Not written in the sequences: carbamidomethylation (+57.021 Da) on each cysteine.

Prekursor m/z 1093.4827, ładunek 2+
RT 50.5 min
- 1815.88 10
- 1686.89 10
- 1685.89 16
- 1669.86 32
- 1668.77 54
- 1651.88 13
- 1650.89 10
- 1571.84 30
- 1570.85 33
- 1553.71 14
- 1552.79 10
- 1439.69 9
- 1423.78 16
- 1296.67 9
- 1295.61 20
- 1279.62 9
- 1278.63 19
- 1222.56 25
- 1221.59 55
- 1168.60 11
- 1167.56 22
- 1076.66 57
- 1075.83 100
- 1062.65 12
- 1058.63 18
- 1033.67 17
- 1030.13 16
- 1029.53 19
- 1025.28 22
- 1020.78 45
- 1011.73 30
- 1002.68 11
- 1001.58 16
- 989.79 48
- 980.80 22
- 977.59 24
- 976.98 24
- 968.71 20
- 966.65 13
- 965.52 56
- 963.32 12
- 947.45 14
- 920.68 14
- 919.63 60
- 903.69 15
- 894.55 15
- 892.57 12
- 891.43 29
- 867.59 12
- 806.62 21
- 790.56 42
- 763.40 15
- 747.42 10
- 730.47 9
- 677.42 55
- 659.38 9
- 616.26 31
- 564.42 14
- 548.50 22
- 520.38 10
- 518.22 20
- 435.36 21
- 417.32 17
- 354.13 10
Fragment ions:
965.52 y8
1221.59 b10
1668.77 b14
989.79 y16^2+
1020.78 b17^2+
1570.85 y13
1669.86 b14 iso1
616.26 b5
1571.84 y13 iso1
891.43 b7
1222.56 b10 iso1
976.98 b16^2+
1167.56 y10
1025.28 y17^2+
1295.61 y11
518.22 y4
1278.63 y11-NH3
1001.58 b8-H2O
1423.78 y12
1685.89 y14
763.40 b6
894.55 y7
903.69 b15^2+
947.45 y8-H2O
1553.71 b13
966.65 y8 iso1
892.57 b7 iso1
1168.60 y10 iso1
1002.68 b8-H2O iso1
747.42 y6
1552.79 y13-H2O
354.13 b3-H2O
1686.89 y14 iso1
730.47 y6-NH3
1439.69 b12
1296.67 y11 iso1
1279.62 y11-NH3 iso1
Likeliest peptide: HAYEDFKQSDAFNDHFSK
Posterior probability: 99%
Alternatives: -
Monoisotopic mass: 2184.9501 Da
Mass error: +0.3 ppm
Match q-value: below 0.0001
From protein: Signal transduction protein TRAP (traP, Q7A2Q4)
Residues: 124-141
Taxon: Staphylococcus aureus
Order not fixed by the main ion series: Y3-E4, S9-D10

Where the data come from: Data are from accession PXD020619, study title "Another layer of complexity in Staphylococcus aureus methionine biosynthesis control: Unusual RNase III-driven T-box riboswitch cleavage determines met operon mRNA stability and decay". Origin (species): Staphylococcus aureus subsp. aureus str. Newman. Experimental condition: strain: Newman; material: cells; medium: chemically defined medium without methionine; treatment: methionine addition after methionine deprivation; dose: 10 mM methionine; time: 240 min after methionine addition; method: Orbitrap Elite, label-free. Enzyme used for proteolysis: trypsin. Precursor fragmentation: CID. Fragment tolerance: 0.5 m/z.